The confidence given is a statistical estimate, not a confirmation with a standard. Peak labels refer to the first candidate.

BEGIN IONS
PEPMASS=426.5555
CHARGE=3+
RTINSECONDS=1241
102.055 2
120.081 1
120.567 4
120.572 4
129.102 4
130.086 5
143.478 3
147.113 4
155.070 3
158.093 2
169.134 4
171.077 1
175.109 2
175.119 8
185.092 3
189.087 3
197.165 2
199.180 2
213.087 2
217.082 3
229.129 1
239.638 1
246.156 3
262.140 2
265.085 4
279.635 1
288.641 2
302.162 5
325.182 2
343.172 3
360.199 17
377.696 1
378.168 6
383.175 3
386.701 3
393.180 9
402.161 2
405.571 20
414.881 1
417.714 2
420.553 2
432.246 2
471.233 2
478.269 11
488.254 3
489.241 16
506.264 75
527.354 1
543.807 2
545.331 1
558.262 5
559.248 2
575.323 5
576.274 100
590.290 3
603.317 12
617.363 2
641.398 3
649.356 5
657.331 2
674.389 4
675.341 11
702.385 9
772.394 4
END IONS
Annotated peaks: 175.12: y1, 246.16: y2, 360.20: y3, 489.24: y4, 576.27: y5, 288.64: y5++, 675.34: y6, 772.39: y7, 386.70: y7++, 393.18: b3, 506.26: b4, 603.32: b5, 302.16: b5++, 702.39: b6, 158.09: y1-NH3, 229.13: y2-NH3, 343.17: y3-NH3, 471.23: y4-H2O, 558.26: y5-H2O, 559.25: y5-NH3, 279.64: y5-H2O++, 657.33: y6-H2O, 377.70: y7-H2O++, 488.25: b4-H2O, 478.27: a4, 575.32: a5, 674.39: a6, 420.55: prec-H2O+++, 189.09: SE-CO internal, 217.08: SE internal, 265.09: TM[Dioxidation] internal, 378.17: TM[Dioxidation]I internal, 402.16: SENA internal, 102.06: imm E
Peptide candidates: {"KTM[Dioxidation]IPVSENAR": "75%"}
Measured neutral mass: 1276.645 Da

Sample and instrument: Sample source (organism): Caenorhabditis elegans. The sample: treatment: BS3 cross-linking; dose: 0.5 mM BS3; extract: in-gel trypsin digest of cross-linked bands. Proteins were subjected to digestion with trypsin. The instrument used was Orbitrap Ascend.